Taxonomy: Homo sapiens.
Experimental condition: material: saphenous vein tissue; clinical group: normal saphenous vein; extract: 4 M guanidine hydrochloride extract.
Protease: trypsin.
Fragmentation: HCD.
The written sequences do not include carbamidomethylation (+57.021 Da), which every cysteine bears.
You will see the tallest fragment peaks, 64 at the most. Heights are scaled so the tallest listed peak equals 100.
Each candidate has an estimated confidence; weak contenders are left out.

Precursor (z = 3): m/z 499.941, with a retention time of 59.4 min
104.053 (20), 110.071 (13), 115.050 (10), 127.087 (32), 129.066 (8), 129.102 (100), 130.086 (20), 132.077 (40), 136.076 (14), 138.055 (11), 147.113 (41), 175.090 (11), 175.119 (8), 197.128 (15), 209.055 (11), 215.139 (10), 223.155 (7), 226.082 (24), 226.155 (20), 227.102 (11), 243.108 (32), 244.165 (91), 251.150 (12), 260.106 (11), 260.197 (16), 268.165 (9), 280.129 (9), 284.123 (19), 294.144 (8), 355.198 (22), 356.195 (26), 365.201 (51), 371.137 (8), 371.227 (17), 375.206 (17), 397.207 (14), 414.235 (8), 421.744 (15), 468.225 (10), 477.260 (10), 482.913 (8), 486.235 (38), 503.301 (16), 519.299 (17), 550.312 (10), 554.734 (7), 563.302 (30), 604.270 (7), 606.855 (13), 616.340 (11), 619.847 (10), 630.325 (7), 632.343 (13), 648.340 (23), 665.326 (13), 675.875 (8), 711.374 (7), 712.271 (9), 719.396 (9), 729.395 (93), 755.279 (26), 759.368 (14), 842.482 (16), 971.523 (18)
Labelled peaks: 147.113 y1, 244.165 y2, 375.206 y3, 503.301 y4, 632.343 y5, 729.395 y6, 365.201 y6++, 842.482 y7, 421.744 y7++, 971.523 y8, 550.312 y9++, 606.855 y10++, 129.102 y1-H2O, 130.086 y1-NH3, 226.155 y2-H2O, 356.195 y6-H2O++, 477.260 y8-H2O++, 355.198 int PEK, 371.227 int LKE, 486.235 int PEKM, 104.053 immonium M
Plausible peptides:
1. [Carbamyl]-NQLKELPEKMPK | 99%
Modifications: carbamylation on the N-terminus
Elemental formula: C65H112N18O20S
Explained intensity: 53%
Order not fixed by the main ion series: N1-Q2